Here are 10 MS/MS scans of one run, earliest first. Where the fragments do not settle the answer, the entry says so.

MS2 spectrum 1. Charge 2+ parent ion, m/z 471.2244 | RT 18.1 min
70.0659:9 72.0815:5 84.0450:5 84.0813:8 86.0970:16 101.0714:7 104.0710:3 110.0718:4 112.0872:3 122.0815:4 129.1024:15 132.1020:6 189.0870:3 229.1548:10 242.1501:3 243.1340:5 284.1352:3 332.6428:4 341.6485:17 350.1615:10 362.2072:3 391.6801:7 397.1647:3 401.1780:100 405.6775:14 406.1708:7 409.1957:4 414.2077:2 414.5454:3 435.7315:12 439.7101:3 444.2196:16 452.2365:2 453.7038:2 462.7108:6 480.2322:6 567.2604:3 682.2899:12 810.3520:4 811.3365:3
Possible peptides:
- RDHASDQL | 98%
Explained peaks:
- 341.6485: b6++
- 86.0970: imm. L/I
- 405.6775: b7++
- 682.2899: b6+
- 101.0714: imm. Q
- 462.7108: p-NH3++
- 480.2322: b4+
- 132.1020: y1+
- 84.0450: imm. Q-NH3
- 243.1340: y2-NH3+
- 409.1957: b3+
- 110.0718: imm. H
- 810.3520: b7+
- 332.6428: b6-H2O++
- 567.2604: b5+
- 112.0872: imm. R-NH3
- 284.1352: b5++
- 242.1501: y2-H2O+
- 397.1647: b7-NH3++
- 452.2365: a4+

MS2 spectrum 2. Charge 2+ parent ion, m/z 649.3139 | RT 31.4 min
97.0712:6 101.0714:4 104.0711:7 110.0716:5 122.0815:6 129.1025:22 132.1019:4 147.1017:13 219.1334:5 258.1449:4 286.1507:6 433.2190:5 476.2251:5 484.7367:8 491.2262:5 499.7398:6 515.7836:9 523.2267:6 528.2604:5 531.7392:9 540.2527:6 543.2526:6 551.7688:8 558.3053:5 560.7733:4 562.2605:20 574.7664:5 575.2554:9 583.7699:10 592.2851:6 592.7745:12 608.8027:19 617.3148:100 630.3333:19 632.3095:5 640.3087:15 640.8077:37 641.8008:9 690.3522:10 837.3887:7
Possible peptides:
- REFEKM[Oxidation]NQSL | 99%
Explained peaks:
- 617.3148: p-CH4SO++
- 640.8077: p-NH3++
- 562.2605: b4+
- 640.3087: p-H2O++
- 583.7699: b9++
- 690.3522: b5+
- 575.2554: b9-NH3++
- 531.7392: b8-NH3++
- 837.3887: b6+
- 540.2527: b8++
- 286.1507: b2+
- 433.2190: b3+
- 219.1334: y2+
- 574.7664: b9-H2O++
- 476.2251: b7++
- 101.0714: imm. Q
- 132.1019: y1+

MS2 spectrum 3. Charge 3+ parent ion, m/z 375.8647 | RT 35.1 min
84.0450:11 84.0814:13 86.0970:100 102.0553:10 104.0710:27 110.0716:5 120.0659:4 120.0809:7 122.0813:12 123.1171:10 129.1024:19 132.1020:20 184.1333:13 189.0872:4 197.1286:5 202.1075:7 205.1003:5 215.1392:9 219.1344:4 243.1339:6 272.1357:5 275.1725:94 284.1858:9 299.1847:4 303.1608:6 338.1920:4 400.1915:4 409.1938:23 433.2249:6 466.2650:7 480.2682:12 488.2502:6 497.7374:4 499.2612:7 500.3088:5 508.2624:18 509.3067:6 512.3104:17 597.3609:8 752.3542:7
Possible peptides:
- IEKEHVEEI | 85%
- other | 15%
Explained peaks:
- 86.0970: imm. L/I
- 132.1020: y1+
- 84.0814: imm. K-NH3
- 84.0450: imm. E-H2O
- 102.0553: imm. E
- 215.1392: a2+
- 243.1339: b2+
- 433.2249: b7++
- 110.0716: imm. H
- 497.7374: b8++

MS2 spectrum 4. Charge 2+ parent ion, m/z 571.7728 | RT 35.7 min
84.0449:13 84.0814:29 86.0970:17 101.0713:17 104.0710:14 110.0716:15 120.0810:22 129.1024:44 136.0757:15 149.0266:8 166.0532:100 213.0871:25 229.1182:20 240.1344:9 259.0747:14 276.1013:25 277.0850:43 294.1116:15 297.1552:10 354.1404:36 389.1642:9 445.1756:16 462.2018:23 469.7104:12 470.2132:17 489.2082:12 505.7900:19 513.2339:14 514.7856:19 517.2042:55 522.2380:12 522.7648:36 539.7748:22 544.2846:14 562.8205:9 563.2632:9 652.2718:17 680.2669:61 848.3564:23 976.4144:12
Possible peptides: none found
Some peaks fit a peptide that may have been co-isolated: SEHYYPAQM[Oxidation], 2+, precursor 571.24. Ions: y1+ 166.0532, y2+ 294.1116, b3+ 354.1404, y4+ 462.2018, b4+ 517.2042, b5+ 680.2669, b7+ 848.3564, b8+ 976.4144

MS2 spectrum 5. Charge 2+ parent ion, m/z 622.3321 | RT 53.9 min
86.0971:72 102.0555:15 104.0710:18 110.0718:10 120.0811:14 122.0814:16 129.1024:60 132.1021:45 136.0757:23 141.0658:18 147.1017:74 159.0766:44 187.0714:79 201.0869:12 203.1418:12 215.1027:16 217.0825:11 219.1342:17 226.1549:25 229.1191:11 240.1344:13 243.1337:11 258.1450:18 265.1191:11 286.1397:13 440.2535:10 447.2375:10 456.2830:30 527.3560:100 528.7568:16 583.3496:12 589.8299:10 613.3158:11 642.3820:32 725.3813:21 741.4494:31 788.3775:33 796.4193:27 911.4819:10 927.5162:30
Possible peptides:
- KEVVPGDSVNSL | 99%
Explained peaks:
- 86.0971: imm. L/I
- 132.1021: y1+
- 788.3775: y8+
- 456.2830: b4+
- 725.3813: b7+
- 258.1450: b2+
- 219.1342: y2+
- 102.0555: imm. E
- 240.1344: b2-H2O+
- 911.4819: b9+
- 447.2375: b9-H2O++

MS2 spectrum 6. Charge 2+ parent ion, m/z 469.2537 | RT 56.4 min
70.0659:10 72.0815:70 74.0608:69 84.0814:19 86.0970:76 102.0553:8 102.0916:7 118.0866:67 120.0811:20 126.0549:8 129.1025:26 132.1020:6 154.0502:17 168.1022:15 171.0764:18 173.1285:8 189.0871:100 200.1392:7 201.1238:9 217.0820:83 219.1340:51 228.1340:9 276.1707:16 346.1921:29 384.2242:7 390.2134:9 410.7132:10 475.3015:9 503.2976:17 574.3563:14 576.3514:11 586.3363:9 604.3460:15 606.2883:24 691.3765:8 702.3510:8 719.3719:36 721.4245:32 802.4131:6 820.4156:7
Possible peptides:
- SEFKNITV | 99%
Explained peaks:
- 189.0871: a2+
- 217.0820: b2+
- 86.0970: imm. L/I
- 72.0815: imm. V
- 74.0608: imm. T
- 118.0866: y1+
- 219.1340: y2+
- 719.3719: b6+
- 721.4245: y6+
- 606.2883: b5+
- 120.0811: imm. F
- 84.0814: imm. K-NH3
- 503.2976: int. FKNI
- 276.1707: int. FK
- 574.3563: y5+
- 410.7132: b7++
- 201.1238: y2-H2O+
- 228.1340: int. NI
- 390.2134: int. FKN
- 702.3510: b6-NH3+
- 691.3765: a6+
- 102.0553: imm. E
- 820.4156: b7+
- 200.1392: int. NI-CO
- 802.4131: b7-H2O+

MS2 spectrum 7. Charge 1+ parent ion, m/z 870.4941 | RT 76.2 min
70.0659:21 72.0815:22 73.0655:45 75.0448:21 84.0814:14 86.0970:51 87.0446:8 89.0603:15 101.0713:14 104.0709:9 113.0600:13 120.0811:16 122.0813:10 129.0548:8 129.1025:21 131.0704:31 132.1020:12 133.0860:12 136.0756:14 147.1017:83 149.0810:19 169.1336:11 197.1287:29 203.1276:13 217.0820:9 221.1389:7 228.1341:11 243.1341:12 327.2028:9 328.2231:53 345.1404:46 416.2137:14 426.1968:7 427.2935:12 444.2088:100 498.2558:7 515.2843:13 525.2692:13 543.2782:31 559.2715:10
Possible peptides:
- SEQVVPVL | 99%
Explained peaks:
- 444.2088: b4+
- 328.2231: y3+
- 86.0970: imm. L/I
- 345.1404: b3+
- 543.2782: b5+
- 197.1287: int. VP
- 72.0815: imm. V
- 70.0659: imm. P
- 101.0713: imm. Q
- 416.2137: a4+
- 525.2692: b5-H2O+
- 515.2843: a5+
- 132.1020: y1+
- 427.2935: y4+
- 169.1336: int. VP-CO
- 228.1341: int. QV
- 327.2028: int. QVV
- 217.0820: b2+
- 426.1968: b4-H2O+

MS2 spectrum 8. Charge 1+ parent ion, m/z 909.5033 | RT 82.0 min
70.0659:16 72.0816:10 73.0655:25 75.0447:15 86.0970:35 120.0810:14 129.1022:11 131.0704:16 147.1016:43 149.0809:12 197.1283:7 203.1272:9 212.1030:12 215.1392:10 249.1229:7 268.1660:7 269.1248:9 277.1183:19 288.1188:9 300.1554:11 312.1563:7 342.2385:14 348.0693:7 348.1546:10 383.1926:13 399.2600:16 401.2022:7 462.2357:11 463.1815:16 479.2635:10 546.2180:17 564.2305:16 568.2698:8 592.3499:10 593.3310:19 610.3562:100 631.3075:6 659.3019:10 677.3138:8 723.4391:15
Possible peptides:
- GELPNGPLL | 99%
Explained peaks:
- 610.3562: y6+
- 86.0970: imm. L/I
- 593.3310: y6-NH3+
- 399.2600: y4+
- 70.0659: imm. P
- 723.4391: y7+
- 342.2385: y3+
- 300.1554: b3+
- 479.2635: int. PNGPL
- 269.1248: int. PNG
- 568.2698: b6+
- 268.1660: int. GPL

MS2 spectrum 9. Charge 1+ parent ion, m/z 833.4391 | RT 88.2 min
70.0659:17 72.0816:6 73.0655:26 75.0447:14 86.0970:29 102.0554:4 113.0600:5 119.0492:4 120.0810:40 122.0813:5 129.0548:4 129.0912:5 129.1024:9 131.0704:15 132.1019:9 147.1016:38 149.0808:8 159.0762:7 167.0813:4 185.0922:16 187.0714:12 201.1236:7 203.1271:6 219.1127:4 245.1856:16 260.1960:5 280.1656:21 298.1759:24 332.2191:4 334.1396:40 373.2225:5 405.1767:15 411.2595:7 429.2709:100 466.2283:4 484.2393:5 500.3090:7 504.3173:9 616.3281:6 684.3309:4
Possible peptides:
- ADFAPSLL | 99%
Explained peaks:
- 429.2709: y4+
- 120.0810: imm. F
- 334.1396: b3+
- 86.0970: imm. L/I
- 298.1759: int. PSL
- 280.1656: int. PSL-H2O
- 70.0659: imm. P
- 245.1856: y2+
- 185.0922: int. PS
- 405.1767: b4+
- 187.0714: b2+
- 132.1019: y1+
- 201.1236: int. SL
- 159.0762: a2+
- 411.2595: y4-H2O+
- 500.3090: y5+
- 684.3309: b7-H2O+
- 332.2191: y3+
- 219.1127: int. FA
- 167.0813: int. PS-H2O

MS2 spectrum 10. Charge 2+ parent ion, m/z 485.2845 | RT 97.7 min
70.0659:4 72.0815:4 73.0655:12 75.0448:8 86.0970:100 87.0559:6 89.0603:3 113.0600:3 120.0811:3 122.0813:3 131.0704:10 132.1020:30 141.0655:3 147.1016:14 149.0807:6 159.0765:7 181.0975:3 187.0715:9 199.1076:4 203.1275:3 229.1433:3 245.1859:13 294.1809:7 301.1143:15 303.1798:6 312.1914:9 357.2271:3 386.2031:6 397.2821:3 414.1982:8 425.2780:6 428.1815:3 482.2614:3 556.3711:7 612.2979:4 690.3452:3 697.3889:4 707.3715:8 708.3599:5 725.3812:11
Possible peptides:
- GENLPTIIL | 99%
Explained peaks:
- 86.0970: imm. L/I
- 132.1020: y1+
- 301.1143: b3+
- 245.1859: y2+
- 725.3812: b7+
- 312.1914: int. LPT
- 187.0715: b2+
- 707.3715: b7-H2O+
- 414.1982: b4+
- 159.0765: a2+
- 294.1809: int. LPT-H2O
- 556.3711: y5+
- 87.0559: imm. N
- 386.2031: a4+
- 425.2780: int. LPTI
- 708.3599: b7-NH3+
- 70.0659: imm. P
- 612.2979: b6+
- 697.3889: a7+
- 199.1076: int. PT
- 181.0975: int. PT-H2O

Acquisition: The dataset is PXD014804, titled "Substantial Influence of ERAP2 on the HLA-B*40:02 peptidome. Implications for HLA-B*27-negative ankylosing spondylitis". Sample from Homo sapiens. The sample: strain: HMy2.C1R transfected with HLA-B*40:02; material: B lymphoblastoid cells; extract: HLA class I-bound peptides (W6/32 immunoaffinity, acid elution). Measurement was carried out with no protease digestion. Instrument = Q Exactive; fragmentation = HCD.